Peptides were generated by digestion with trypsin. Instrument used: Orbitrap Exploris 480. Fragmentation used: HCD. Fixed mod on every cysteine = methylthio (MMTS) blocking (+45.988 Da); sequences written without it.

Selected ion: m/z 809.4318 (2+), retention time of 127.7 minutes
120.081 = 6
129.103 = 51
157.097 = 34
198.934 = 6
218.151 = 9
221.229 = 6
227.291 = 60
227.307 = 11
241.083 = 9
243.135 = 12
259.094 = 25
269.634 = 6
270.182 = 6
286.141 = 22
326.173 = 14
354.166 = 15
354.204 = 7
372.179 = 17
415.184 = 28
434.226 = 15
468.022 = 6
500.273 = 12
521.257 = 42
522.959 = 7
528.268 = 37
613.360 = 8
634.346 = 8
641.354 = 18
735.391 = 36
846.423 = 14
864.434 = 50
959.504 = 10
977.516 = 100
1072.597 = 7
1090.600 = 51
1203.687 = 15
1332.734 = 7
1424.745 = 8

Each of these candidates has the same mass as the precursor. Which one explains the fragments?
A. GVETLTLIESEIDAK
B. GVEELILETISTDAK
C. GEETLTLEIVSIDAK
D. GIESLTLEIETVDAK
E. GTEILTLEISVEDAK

Chosen: B (GVEELILETISTDAK).

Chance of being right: 0.99
Interpreted peaks:
129.103 a2
157.097 b2
218.151 y2
241.083 internal EE-H2O
243.135 internal EL
259.094 internal EE
286.141 b3
354.166 internal EEL-H2O
372.179 internal EEL
415.184 b4
434.226 y4
500.273 a5
521.257 y5
528.268 b5
613.360 a6
634.346 y6
641.354 b6
735.391 y7
846.423 y8-H2O
864.434 y8
959.504 y9-H2O
977.516 y9
1072.597 y10-H2O
1090.600 y10
1203.687 y11
1332.734 y12